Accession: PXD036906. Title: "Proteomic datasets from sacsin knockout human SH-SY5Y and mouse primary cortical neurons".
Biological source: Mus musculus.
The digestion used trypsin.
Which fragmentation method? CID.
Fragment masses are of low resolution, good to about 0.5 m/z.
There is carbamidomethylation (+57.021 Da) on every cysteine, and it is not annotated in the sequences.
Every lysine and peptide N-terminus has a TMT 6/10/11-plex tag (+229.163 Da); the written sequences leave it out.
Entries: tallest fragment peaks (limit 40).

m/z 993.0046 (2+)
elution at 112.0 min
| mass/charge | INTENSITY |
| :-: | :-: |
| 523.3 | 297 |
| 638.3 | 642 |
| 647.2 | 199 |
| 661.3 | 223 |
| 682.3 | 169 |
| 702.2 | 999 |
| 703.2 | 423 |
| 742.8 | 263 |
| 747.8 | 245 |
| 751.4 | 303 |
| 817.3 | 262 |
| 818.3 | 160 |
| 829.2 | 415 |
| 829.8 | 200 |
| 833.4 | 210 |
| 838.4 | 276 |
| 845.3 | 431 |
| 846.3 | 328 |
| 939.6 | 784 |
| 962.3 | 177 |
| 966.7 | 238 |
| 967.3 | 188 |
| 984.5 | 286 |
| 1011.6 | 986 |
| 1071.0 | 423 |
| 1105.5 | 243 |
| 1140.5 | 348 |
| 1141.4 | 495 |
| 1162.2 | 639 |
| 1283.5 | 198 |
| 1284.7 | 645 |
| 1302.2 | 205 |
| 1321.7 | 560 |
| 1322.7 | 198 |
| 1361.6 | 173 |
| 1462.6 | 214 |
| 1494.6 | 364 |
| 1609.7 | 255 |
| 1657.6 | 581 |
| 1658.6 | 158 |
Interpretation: FFTGYPLIDNYSYR
Assignment confidence: 0.90
Chemical formula: C93[13C]4H134N19[15N]O25 | Calculated monoisotopic mass: 1983.9934 Da | Precursor mass error: +0.7 ppm | Cleavages seen: 3 of 13 | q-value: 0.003
Annotated peaks: 702.2 (y5) | 845.3 (b5) | 703.2 (y5 13C) | 1140.5 (y9) | 817.3 (y6 or a5) | 1283.5 (b9) | 682.3 (b4)